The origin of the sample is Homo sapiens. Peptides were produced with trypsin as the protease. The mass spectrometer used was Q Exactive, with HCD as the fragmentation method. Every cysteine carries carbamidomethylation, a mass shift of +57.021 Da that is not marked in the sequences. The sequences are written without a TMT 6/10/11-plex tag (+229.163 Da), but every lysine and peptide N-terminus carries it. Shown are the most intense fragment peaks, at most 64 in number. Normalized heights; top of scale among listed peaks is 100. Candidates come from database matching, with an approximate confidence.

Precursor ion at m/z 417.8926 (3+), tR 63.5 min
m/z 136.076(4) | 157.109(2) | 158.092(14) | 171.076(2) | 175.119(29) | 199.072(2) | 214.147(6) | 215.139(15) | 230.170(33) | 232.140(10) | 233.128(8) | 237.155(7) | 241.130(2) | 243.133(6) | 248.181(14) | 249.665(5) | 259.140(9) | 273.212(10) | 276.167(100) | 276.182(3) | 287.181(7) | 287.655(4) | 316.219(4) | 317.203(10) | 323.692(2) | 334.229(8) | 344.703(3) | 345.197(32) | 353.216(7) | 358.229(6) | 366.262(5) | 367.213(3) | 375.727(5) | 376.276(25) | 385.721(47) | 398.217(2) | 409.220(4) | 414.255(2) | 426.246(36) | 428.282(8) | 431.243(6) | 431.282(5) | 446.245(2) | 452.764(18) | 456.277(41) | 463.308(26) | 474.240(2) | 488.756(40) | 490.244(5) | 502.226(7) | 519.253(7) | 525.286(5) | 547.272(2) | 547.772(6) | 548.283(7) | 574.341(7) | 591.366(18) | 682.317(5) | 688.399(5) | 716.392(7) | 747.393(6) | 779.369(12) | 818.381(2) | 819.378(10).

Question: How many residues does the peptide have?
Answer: It has 8 residues.

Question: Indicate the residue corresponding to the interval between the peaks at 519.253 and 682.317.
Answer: The interval measures 163.064 and matches tyrosine (Y), residue mass 163.063.

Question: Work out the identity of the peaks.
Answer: 276.17 is y2; 456.28 is b2-NH3; 488.76 is b6++; 230.17 is whole tag; 175.12 is y1; 158.09 is y1-NH3; 779.37 is y6; 317.20 is b1; 259.14 is y2-NH3; 716.39 is b4-NH3; 519.25 is y4; 502.23 is y4-NH3; 237.16 is b2++; 431.24 is b5++; 682.32 is y5; 136.08 is Y immonium; 367.21 is b4++; 157.11 is y1-H2O

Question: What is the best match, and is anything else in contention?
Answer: SRPYQDTR, probability 0.99

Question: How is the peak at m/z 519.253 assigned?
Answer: m/z 519.253 is labelled y4, which refers to the last 4 residues (QDTR), charge 1+.

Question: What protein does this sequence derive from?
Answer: Tight junction protein 2 (TJP2, Q9UDY2), residues 1147 to 1154.

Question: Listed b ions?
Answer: b1, b2, b4, b5 and b6.

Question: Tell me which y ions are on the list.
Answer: y1, y2, y4, y5 and y6.